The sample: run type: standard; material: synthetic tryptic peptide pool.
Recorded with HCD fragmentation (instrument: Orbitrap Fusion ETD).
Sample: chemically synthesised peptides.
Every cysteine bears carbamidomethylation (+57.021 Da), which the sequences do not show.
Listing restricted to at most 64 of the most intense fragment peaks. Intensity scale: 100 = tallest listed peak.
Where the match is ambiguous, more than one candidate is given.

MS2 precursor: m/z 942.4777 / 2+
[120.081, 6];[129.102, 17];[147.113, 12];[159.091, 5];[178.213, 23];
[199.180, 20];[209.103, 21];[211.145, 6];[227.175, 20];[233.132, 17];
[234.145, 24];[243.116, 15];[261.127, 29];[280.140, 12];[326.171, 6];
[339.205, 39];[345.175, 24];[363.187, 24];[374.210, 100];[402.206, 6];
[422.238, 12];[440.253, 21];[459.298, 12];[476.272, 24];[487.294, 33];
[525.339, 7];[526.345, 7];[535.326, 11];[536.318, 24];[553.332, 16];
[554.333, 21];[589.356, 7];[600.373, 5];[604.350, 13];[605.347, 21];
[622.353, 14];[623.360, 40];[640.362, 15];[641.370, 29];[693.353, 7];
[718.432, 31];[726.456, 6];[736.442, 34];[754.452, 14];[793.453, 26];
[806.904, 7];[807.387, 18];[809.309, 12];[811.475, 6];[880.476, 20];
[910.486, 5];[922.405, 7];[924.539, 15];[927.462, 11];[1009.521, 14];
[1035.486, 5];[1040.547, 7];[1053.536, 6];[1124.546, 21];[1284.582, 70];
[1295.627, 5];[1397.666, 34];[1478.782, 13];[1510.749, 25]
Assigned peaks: 147.113 is y1 +K; 234.145 is y2 +S; 363.187 is y3 +E; 476.272 is y4 +I; 589.356 is y5 +L; 793.453 is y7 +GF; 880.476 is y8 +S; 1009.521 is y9 +E; 1124.546 is y10 +D; 1284.582 is y11 +C; 1397.666 is y12 +L; 1510.749 is y13 +L; 227.175 is b2 +IL; 374.210 is b3 +M[Oxidation]; 487.294 is b4 +L; 600.373 is b5 +L; 129.102 is y1-H2O; 345.175 is y3-H2O; 199.180 is a2; 459.298 is a4; 910.486 is precursor-CH4SO^2; 233.132 is internal LM[Oxidation]-CO; 261.127 is internal LM[Oxidation]; 120.081 is immonium F
Rank 1: ILM[Oxidation]LLCDESGFLIESK - 0.99
Monoisotopic mass: 1882.9420 Da | Error: -0.6 ppm | Share of listed intensity explained: 50% | Backbone bonds with an ion: 13 of 15 | Residues the ladder does not order: G10-F11